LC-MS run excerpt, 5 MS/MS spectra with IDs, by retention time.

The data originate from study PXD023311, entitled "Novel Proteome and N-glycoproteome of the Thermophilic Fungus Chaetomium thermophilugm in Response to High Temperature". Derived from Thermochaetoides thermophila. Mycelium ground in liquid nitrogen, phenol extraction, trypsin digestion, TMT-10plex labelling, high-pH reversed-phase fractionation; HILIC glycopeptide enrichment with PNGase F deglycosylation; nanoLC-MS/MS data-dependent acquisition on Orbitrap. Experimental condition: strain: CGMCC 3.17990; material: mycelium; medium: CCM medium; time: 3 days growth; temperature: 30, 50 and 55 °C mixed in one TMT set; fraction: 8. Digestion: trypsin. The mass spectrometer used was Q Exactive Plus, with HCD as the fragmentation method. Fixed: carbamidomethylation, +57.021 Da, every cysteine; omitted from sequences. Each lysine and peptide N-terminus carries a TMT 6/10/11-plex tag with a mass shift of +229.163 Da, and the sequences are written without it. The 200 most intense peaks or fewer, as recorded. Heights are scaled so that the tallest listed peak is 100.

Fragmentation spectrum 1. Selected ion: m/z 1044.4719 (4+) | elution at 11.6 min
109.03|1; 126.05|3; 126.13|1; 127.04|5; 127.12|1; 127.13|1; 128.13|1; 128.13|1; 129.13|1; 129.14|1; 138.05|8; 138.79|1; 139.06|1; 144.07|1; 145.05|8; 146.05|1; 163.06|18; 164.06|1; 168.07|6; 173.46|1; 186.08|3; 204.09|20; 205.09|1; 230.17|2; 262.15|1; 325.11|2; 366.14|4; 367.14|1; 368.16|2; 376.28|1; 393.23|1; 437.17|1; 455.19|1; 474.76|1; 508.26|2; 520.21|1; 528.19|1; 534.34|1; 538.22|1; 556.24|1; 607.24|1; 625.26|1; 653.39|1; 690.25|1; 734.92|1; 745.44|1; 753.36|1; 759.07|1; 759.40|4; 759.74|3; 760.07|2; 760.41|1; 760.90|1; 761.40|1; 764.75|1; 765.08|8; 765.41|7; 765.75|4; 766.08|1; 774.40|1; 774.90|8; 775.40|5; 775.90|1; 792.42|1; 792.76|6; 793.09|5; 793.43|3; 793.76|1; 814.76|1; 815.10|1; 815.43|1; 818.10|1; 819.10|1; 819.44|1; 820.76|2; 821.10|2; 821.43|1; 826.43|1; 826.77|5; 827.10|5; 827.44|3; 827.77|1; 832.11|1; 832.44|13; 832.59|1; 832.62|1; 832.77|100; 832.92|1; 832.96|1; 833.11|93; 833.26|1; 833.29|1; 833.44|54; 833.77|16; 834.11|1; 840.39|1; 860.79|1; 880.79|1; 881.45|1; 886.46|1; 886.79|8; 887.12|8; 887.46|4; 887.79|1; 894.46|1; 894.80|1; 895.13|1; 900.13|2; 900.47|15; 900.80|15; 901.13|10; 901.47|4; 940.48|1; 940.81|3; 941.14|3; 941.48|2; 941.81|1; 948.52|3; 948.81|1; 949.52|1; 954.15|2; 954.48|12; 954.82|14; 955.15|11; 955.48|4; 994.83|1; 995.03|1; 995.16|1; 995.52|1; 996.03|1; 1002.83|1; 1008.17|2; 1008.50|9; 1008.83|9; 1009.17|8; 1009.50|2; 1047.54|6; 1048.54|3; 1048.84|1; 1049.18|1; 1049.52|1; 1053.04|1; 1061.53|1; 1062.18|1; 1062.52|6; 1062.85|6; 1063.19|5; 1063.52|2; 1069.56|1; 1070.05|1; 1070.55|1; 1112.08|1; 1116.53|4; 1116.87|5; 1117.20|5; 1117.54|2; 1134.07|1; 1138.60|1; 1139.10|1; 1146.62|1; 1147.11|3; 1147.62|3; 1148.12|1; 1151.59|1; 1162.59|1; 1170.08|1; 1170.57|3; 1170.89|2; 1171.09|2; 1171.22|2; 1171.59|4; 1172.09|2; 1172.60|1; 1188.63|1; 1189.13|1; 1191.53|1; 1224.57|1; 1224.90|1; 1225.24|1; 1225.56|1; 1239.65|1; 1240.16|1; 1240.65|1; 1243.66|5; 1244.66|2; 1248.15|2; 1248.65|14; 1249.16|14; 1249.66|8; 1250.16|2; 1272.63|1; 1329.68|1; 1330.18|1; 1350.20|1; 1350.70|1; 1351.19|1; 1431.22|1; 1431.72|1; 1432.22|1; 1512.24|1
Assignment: YDSSASSTYKPNGTK with an N-glycan of about 1882 Da, composition not settled
Estimated confidence: 90%
Observed mass: 4173.858 Da
Assignments: 126.13 [reporter ion], 127.12 [reporter ion], 127.13 [reporter ion], 128.13 [reporter ion], 128.13 [reporter ion], 129.13 [reporter ion], 129.14 [reporter ion], 138.05 [HexNAc fragment], 139.06 [HexNAc fragment iso1], 168.07 [HexNAc-2H2O], 186.08 [HexNAc-H2O], 204.09 [HexNAc], 205.09 [HexNAc iso1], 230.17 [whole tag], 366.14 [HexHexNAc], 367.14 [HexHexNAc iso1], 508.26 [b2], 528.19 [Hex2HexNAc], 753.36 [b5], 765.08 [Y0^3], 765.41 [Y0^3 iso1], 765.75 [Y0^3 iso2], 766.08 [Y0^3 iso3], 774.90 [b10^2], 775.40 [b10^2 iso1], 775.90 [b10^2 iso2], 832.77 [Y1^3], 833.11 [Y1^3 iso1], 833.44 [Y1^3 iso2], 833.77 [Y1^3 iso3], 900.47 [Y2^3], 900.80 [Y2^3 iso1], 901.13 [Y2^3 iso2], 901.47 [Y2^3 iso3], 954.48 [Y3^3], 954.82 [Y3^3 iso1], 955.15 [Y3^3 iso2], 955.48 [Y3^3 iso3], 1008.50 [Y4^3], 1008.83 [Y4^3 iso1], 1009.17 [Y4^3 iso2], 1009.50 [Y4^3 iso3], 1062.52 [Y5^3], 1062.85 [Y5^3 iso1], 1063.19 [Y5^3 iso2], 1063.52 [Y5^3 iso3], 1147.11 [Y0^2], 1147.62 [Y0^2 iso1], 1148.12 [Y0^2 iso2], 1248.65 [Y1^2], 1249.16 [Y1^2 iso1], 1249.66 [Y1^2 iso2], 1250.16 [Y1^2 iso3], 1350.20 [Y2^2], 1350.70 [Y2^2 iso1], 1351.19 [Y2^2 iso2], 1431.22 [Y3^2], 1431.72 [Y3^2 iso1], 1432.22 [Y3^2 iso2]

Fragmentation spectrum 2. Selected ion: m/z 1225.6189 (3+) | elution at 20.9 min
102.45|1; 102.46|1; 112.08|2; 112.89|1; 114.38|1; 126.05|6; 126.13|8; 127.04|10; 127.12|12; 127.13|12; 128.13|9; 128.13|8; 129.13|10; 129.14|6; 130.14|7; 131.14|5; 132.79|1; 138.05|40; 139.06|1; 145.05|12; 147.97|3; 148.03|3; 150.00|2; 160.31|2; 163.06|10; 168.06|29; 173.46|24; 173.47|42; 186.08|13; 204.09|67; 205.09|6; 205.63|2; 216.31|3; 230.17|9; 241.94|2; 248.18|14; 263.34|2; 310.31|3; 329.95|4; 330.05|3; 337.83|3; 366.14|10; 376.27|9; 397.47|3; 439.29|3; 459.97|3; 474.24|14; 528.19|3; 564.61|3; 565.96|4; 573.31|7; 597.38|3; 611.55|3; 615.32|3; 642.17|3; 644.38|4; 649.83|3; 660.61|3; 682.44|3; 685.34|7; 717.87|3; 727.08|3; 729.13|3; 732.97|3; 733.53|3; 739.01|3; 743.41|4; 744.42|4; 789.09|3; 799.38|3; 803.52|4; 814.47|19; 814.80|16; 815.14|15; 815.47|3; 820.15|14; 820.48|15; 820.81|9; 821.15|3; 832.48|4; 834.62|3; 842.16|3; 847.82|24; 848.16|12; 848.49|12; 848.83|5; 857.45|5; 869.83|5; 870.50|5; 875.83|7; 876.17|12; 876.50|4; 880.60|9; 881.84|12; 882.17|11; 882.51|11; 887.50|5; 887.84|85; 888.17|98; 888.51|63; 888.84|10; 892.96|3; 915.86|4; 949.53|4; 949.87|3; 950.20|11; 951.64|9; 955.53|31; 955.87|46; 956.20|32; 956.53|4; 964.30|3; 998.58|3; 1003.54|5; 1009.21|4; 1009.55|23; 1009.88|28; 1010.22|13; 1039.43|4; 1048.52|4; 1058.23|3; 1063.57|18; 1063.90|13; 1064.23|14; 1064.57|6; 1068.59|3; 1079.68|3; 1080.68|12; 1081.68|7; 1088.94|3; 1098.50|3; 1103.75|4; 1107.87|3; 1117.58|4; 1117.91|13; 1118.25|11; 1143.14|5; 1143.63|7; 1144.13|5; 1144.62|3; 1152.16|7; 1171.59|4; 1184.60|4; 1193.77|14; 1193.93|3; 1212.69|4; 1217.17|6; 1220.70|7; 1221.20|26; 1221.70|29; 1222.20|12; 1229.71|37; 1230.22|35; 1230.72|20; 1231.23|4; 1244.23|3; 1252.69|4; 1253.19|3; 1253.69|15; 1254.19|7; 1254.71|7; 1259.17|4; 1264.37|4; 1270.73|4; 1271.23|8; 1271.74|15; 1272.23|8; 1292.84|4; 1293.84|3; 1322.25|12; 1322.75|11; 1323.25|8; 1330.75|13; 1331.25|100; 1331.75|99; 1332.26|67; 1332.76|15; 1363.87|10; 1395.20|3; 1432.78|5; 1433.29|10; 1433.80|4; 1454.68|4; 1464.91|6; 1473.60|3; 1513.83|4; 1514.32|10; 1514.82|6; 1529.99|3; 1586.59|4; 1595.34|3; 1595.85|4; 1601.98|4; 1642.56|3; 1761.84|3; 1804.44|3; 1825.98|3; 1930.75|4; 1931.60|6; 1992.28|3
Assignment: EDVVAN[+1216.4229]HTAVIEAFKK
Estimated confidence: 90%
PTMs: an N-glycan of composition HexNAc2Hex5 on N6 | Protein: FAD-binding PCMH-type domain-containing protein (CTHT_0069200, G0SH96) | Observed mass: 3673.835 Da
Assignments: 126.13 [reporter ion], 127.12 [reporter ion], 127.13 [reporter ion], 128.13 [reporter ion], 128.13 [reporter ion], 129.13 [reporter ion], 129.14 [reporter ion], 130.14 [reporter ion], 131.14 [reporter ion], 138.05 [HexNAc fragment], 139.06 [HexNAc fragment iso1], 168.06 [HexNAc-2H2O], 186.08 [HexNAc-H2O], 204.09 [HexNAc], 205.09 [HexNAc iso1], 230.17 [whole tag], 366.14 [HexHexNAc], 376.27 [y1], 474.24 [b2], 573.31 [b3], 597.38 [y6^2], 682.44 [y8^2], 732.97 [y9^2], 733.53 [y2], 743.41 [b5], 820.15 [Y0^3], 820.48 [Y0^3 iso1], 820.81 [Y0^3 iso2], 821.15 [Y0^3 iso3], 857.45 [b6], 880.60 [y3], 887.84 [Y1^3], 888.17 [Y1^3 iso1], 888.51 [Y1^3 iso2], 888.84 [Y1^3 iso3], 951.64 [y4], 955.53 [Y2^3], 955.87 [Y2^3 iso1], 956.20 [Y2^3 iso2], 956.53 [Y2^3 iso3], 1009.55 [Y3^3], 1009.88 [Y3^3 iso1], 1010.22 [Y3^3 iso2], 1063.57 [Y4^3], 1063.90 [Y4^3 iso1], 1064.23 [Y4^3 iso2], 1064.57 [Y4^3 iso3], 1080.68 [y5], 1081.68 [y5 iso1], 1117.58 [Y5^3], 1117.91 [Y5^3 iso1], 1118.25 [Y5^3 iso2], 1193.77 [y6], 1229.71 [Y0^2], 1230.22 [Y0^2 iso1], 1230.72 [Y0^2 iso2], 1231.23 [Y0^2 iso3], 1292.84 [y7], 1293.84 [y7 iso1], 1331.25 [Y1^2], 1331.75 [Y1^2 iso1], 1332.26 [Y1^2 iso2], 1332.76 [Y1^2 iso3], 1363.87 [y8], 1432.78 [Y2^2], 1433.29 [Y2^2 iso1], 1433.80 [Y2^2 iso2], 1464.91 [y9], 1513.83 [Y3^2], 1514.32 [Y3^2 iso1], 1514.82 [Y3^2 iso2], 1601.98 [y10]

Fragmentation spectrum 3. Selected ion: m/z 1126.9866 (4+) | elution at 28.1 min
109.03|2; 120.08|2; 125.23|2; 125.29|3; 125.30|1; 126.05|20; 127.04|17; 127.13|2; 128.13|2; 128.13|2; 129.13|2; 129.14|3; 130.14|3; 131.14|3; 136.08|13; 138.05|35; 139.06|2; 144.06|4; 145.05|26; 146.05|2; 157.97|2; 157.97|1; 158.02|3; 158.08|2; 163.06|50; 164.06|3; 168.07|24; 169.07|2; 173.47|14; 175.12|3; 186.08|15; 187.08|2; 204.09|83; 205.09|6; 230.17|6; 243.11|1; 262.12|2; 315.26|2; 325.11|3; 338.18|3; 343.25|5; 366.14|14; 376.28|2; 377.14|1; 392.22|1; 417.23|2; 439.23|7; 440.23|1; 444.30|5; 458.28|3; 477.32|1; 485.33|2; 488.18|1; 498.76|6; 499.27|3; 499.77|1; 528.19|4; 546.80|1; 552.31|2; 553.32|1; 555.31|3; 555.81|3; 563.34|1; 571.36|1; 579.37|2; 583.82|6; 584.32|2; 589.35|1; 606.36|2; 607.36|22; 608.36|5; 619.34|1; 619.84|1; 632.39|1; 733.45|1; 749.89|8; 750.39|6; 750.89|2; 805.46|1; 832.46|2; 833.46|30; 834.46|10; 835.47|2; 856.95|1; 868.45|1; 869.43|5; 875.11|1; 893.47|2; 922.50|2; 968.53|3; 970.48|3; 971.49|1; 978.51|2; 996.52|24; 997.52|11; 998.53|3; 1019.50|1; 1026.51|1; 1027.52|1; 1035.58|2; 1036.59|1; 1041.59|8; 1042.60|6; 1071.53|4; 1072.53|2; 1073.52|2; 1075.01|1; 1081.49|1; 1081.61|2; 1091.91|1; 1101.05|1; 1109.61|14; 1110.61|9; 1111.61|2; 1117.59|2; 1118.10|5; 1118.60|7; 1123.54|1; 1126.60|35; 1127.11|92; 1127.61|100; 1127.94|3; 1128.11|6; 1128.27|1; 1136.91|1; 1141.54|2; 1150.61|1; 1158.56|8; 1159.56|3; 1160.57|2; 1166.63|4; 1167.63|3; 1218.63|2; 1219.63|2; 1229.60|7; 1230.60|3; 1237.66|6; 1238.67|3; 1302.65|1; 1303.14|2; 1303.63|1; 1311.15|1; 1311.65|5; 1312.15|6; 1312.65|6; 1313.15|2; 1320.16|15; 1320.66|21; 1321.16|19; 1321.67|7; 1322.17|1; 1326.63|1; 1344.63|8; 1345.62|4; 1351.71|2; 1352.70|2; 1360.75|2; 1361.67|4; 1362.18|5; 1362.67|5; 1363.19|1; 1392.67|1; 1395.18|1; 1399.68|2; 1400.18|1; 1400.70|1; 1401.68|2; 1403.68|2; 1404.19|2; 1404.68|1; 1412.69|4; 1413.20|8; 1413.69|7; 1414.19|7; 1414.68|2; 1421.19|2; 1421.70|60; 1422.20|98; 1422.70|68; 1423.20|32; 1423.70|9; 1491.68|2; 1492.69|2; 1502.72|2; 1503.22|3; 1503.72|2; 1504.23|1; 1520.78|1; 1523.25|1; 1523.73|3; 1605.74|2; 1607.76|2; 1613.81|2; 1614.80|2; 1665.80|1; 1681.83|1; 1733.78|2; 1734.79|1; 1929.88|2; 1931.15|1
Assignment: ITYPEYLGANFDASTTNLTYR with an N-glycan of about 1865 Da, composition not settled, taking the precursor as the M+1 isotope peak
Estimated confidence: 90%
Observed mass: 4503.917 Da
Assignments: 120.08 [imm. F], 127.13 [reporter ion], 128.13 [reporter ion], 128.13 [reporter ion], 129.13 [reporter ion], 129.14 [reporter ion], 130.14 [reporter ion], 131.14 [reporter ion], 136.08 [imm. Y], 138.05 [HexNAc fragment], 139.06 [HexNAc fragment iso1], 144.06 [HexNAc fragment], 168.07 [HexNAc-2H2O], 169.07 [HexNAc-2H2O iso1], 175.12 [y1], 186.08 [HexNAc-H2O], 187.08 [HexNAc-H2O iso1], 204.09 [HexNAc], 205.09 [HexNAc iso1], 230.17 [whole tag], 243.11 [int(GAN)], 262.12 [int(NF)], 315.26 [a1], 338.18 [y2], 343.25 [b1], 366.14 [HexHexNAc], 377.14 [int(NFD)], 439.23 [y3], 440.23 [y3 iso1], 444.30 [b2], 528.19 [Hex2HexNAc], 552.31 [y4], 553.32 [y4 iso1], 579.37 [a3], 607.36 [b3], 608.36 [b3 iso1], 805.46 [a5], 833.46 [b5], 834.46 [b5 iso1], 835.47 [b5 iso2], 868.45 [y7], 968.53 [a6], 978.51 [b6-18], 996.52 [b6], 997.52 [b6 iso1], 998.53 [b6 iso2], 1081.61 [a7], 1109.61 [b7], 1110.61 [b7 iso1], 1111.61 [b7 iso2], 1141.54 [y10], 1166.63 [b8], 1167.63 [b8 iso1], 1237.66 [b9], 1238.67 [b9 iso1], 1320.16 [Y0^2], 1320.66 [Y0^2 iso1], 1321.16 [Y0^2 iso2], 1321.67 [Y0^2 iso3], 1351.71 [b10], 1352.70 [b10 iso1], 1421.70 [Y1^2], 1422.20 [Y1^2 iso1], 1422.70 [Y1^2 iso2], 1423.20 [Y1^2 iso3], 1613.81 [b12], 1614.80 [b12 iso1]

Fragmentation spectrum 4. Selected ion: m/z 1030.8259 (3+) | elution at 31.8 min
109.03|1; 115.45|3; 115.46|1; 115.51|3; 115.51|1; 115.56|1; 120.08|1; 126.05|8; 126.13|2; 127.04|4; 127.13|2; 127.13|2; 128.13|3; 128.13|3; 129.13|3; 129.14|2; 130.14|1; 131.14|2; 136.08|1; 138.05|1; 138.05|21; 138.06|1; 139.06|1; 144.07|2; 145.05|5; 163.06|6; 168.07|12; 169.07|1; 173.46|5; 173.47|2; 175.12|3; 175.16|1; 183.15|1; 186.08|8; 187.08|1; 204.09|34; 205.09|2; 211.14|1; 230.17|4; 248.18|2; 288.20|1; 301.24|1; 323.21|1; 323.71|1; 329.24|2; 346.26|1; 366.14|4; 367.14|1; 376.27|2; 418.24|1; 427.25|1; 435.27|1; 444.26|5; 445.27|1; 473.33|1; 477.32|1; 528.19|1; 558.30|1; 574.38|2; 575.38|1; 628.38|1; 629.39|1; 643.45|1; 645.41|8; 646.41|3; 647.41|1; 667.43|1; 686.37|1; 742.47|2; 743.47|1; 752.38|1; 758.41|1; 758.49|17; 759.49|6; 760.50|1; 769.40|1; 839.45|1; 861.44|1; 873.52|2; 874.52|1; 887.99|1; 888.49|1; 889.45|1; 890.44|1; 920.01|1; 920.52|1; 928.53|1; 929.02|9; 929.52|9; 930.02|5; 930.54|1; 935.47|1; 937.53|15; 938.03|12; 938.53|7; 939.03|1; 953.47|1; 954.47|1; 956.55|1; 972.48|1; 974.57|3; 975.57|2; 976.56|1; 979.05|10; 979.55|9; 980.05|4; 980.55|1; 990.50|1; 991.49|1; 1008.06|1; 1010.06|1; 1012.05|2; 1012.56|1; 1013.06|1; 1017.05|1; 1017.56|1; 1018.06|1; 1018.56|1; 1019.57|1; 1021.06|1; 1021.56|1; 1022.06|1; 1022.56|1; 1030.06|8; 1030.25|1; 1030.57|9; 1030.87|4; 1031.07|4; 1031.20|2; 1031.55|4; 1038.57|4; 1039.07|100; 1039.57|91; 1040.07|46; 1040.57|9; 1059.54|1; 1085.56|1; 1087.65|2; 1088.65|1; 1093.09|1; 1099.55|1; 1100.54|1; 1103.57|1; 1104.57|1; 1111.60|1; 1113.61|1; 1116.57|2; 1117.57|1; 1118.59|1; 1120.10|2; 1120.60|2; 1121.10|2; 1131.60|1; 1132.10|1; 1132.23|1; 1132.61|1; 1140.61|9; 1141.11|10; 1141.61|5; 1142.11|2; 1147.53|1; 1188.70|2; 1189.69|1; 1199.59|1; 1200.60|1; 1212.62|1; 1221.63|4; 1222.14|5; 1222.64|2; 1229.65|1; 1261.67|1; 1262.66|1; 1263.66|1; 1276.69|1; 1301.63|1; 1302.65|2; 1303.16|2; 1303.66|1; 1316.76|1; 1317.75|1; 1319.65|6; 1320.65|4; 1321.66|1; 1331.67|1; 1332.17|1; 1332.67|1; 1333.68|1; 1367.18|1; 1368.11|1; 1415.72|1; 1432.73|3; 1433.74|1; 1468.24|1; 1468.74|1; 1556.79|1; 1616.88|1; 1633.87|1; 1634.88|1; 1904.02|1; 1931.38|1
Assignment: VDN[+1216.4229]QTLTDIPLFLR
Estimated confidence: 90%
PTMs: an N-glycan of composition HexNAc2Hex5 on N3 | Protein: Probable alpha/beta-glucosidase agdC (CTHT_0050770, G0SD45) | Observed mass: 3089.456 Da
Assignments: 120.08 [imm. F], 126.13 [reporter ion], 127.13 [reporter ion], 127.13 [reporter ion], 128.13 [reporter ion], 128.13 [reporter ion], 129.13 [reporter ion], 129.14 [reporter ion], 130.14 [reporter ion], 131.14 [reporter ion], 138.05 [HexNAc fragment], 139.06 [HexNAc fragment iso1], 144.07 [HexNAc fragment], 168.07 [HexNAc-2H2O], 169.07 [HexNAc-2H2O iso1], 175.12 [y1], 183.15 [int(IP-28)], 186.08 [HexNAc-H2O], 187.08 [HexNAc-H2O iso1], 204.09 [HexNAc], 205.09 [HexNAc iso1], 211.14 [int(IP)], 230.17 [whole tag], 301.24 [a1], 329.24 [b1], 366.14 [HexHexNAc], 367.14 [HexHexNAc iso1], 444.26 [b2], 445.27 [b2 iso1], 528.19 [Hex2HexNAc], 628.38 [y5-17], 629.39 [y5-17 iso1], 645.41 [y5], 646.41 [y5 iso1], 647.41 [y5 iso2], 758.49 [y6], 759.49 [y6 iso1], 760.50 [y6 iso2], 873.52 [y7], 874.52 [y7 iso1], 937.53 [Y0^2], 938.03 [Y0^2 iso1], 938.53 [Y0^2 iso2], 939.03 [Y0^2 iso3], 974.57 [y8], 975.57 [y8 iso1], 1039.07 [Y1^2], 1039.57 [Y1^2 iso1], 1040.07 [Y1^2 iso2], 1040.57 [Y1^2 iso3], 1087.65 [y9], 1088.65 [y9 iso1], 1099.55 [b8-17], 1116.57 [b8], 1117.57 [b8 iso1], 1140.61 [Y2^2], 1141.11 [Y2^2 iso1], 1141.61 [Y2^2 iso2], 1142.11 [Y2^2 iso3], 1188.70 [y10], 1221.63 [Y3^2], 1222.14 [Y3^2 iso1], 1222.64 [Y3^2 iso2], 1302.65 [Y4^2], 1303.16 [Y4^2 iso1], 1303.66 [Y4^2 iso2]

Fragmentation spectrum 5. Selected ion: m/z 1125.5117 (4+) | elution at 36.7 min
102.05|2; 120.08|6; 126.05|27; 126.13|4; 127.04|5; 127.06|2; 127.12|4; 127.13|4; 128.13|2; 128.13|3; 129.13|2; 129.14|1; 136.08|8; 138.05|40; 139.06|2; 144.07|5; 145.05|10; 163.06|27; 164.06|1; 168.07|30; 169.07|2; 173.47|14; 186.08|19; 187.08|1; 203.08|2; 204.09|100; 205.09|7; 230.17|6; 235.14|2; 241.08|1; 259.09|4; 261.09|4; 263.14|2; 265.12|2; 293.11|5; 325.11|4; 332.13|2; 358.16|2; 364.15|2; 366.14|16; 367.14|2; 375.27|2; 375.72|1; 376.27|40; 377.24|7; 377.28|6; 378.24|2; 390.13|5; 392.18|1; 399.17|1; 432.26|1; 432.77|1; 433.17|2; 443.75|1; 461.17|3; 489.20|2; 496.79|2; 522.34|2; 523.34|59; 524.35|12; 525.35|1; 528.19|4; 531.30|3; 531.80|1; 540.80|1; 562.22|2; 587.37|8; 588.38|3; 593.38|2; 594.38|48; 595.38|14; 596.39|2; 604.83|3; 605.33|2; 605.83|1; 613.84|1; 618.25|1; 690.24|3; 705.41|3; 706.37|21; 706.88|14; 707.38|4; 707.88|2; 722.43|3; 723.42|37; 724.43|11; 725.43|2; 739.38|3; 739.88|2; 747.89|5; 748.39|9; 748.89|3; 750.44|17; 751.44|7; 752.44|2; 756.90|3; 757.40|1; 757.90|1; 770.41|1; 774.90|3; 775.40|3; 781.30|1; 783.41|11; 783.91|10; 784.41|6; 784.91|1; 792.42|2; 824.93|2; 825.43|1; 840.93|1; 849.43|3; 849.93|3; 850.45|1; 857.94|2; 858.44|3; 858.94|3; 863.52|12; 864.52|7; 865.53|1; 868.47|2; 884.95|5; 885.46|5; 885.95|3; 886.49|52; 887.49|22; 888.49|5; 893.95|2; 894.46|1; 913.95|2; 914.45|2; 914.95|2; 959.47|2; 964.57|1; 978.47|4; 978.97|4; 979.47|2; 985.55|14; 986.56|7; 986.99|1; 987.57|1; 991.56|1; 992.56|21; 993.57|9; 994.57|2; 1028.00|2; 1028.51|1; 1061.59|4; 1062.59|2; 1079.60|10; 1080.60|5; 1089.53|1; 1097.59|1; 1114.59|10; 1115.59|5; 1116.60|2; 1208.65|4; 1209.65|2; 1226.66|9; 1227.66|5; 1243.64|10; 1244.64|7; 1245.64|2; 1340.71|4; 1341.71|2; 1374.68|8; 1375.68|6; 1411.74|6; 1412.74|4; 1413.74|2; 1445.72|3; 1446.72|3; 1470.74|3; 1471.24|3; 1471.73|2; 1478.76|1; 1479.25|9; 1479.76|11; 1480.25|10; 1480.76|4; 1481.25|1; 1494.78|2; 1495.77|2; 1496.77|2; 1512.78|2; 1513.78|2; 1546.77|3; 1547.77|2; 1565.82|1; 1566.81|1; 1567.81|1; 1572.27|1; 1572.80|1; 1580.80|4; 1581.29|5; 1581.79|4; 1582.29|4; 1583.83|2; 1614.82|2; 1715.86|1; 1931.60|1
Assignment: FPLYLESFN[+1540.5285]ATAMEEVYEAFK with an M+1 precursor
Estimated confidence: 90%
PTMs: an N-glycan of composition HexNAc2Hex7 on N9 | Protein: Putative FAD binding protein (CTHT_0046740, G0S9Q6) | Observed mass: 4498.018 Da (M+1 peak)
Assignments: 102.05 [imm. E], 120.08 [imm. F], 126.13 [reporter ion], 127.12 [reporter ion], 127.13 [reporter ion], 128.13 [reporter ion], 128.13 [reporter ion], 129.13 [reporter ion], 129.14 [reporter ion], 136.08 [imm. Y], 138.05 [HexNAc fragment], 139.06 [HexNAc fragment iso1], 144.07 [HexNAc fragment], 168.07 [HexNAc-2H2O], 169.07 [HexNAc-2H2O iso1], 186.08 [HexNAc-H2O], 187.08 [HexNAc-H2O iso1], 203.08 [int(AM)], 204.09 [HexNAc], 205.09 [HexNAc iso1], 230.17 [whole tag], 235.14 [int(VY-28)], 241.08 [int(EE-18)], 259.09 [int(EE)], 261.09 [int(ME)], 263.14 [int(VY)], 265.12 [int(YE-28)], 293.11 [int(YE)], 332.13 [int(AME)], 358.16 [int(EEV)], 364.15 [int(ESF)], 366.14 [HexHexNAc], 367.14 [HexHexNAc iso1], 376.27 [y1], 377.24 [b1], 377.28 [y1 iso1], 378.24 [b1 iso1], 390.13 [int(MEE)], 392.18 [int(EVY)], 433.17 [int(TAME)], 461.17 [int(AMEE)], 489.20 [int(MEEV)], 523.34 [y2], 524.35 [y2 iso1], 525.35 [y2 iso2], 528.19 [Hex2HexNAc], 587.37 [b3], 588.38 [b3 iso1], 594.38 [y3], 595.38 [y3 iso1], 596.39 [y3 iso2], 705.41 [y4-18], 723.42 [y4], 724.43 [y4 iso1], 725.43 [y4 iso2], 750.44 [b4], 751.44 [b4 iso1], 752.44 [b4 iso2], 863.52 [b5], 864.52 [b5 iso1], 865.53 [b5 iso2], 868.47 [y5-18], 886.49 [y5], 887.49 [y5 iso1], 888.49 [y5 iso2], 964.57 [a6], 985.55 [y6], 986.56 [y6 iso1], 987.57 [y6 iso2], 992.56 [b6], 993.57 [b6 iso1], 994.57 [b6 iso2], 1061.59 [b7-18], 1062.59 [b7-18 iso1], 1079.60 [b7], 1080.60 [b7 iso1], 1114.59 [y7], 1115.59 [y7 iso1], 1116.60 [y7 iso2], 1208.65 [b8-18], 1209.65 [b8-18 iso1], 1226.66 [b8], 1227.66 [b8 iso1], 1243.64 [y8], 1244.64 [y8 iso1], 1245.64 [y8 iso2], 1340.71 [b9], 1341.71 [b9 iso1], 1374.68 [y9], 1375.68 [y9 iso1], 1411.74 [b10], 1412.74 [b10 iso1], 1413.74 [b10 iso2], 1445.72 [y10], 1446.72 [y10 iso1], 1479.25 [Y0^2], 1479.76 [Y0^2 iso1], 1480.25 [Y0^2 iso2], 1480.76 [Y0^2 iso3], 1494.78 [b11-18], 1495.77 [b11-18 iso1], 1496.77 [b11-18 iso2], 1512.78 [b11], 1513.78 [b11 iso1], 1546.77 [y11], 1547.77 [y11 iso1], 1566.81 [b12-17], 1567.81 [b12-17 iso1], 1580.80 [Y1^2], 1583.83 [b12]